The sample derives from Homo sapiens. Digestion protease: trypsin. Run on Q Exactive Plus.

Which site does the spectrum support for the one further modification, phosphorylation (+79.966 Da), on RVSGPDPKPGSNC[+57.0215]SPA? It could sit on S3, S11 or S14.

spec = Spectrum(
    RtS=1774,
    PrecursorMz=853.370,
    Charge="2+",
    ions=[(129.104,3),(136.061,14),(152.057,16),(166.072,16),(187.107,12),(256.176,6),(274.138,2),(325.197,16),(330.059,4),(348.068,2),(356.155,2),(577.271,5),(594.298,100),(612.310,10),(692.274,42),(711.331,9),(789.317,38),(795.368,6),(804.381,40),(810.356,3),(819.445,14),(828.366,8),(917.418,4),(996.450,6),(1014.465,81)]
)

b(6) at 692.274, b(7) at 789.317 and b(9) at 1014.465 can be matched with the modification on S3, but not with it on S11. Agreement with b(6) at 692.274, b(7) at 789.317 and b(9) at 1014.465 is found for S3 but not for S14. Result: site S3, RVS[+79.9663]GPDPKPGSNC[+57.0215]SPA.

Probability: 99%
Fragment ions: y(2) = 187.107; y(3) = 274.138; b(2) = 256.176; b(6) = 692.274; b(7) = 789.317; b(8) = 917.418; b(9) = 1014.465; b(3)-98 = 325.197; b(6)-98 = 594.298; b(8)-98 = 819.445; b(9)-18 = 996.450; b(14)-98^2 = 711.331; prec-98^2 = 804.381; internal PGSN = 356.155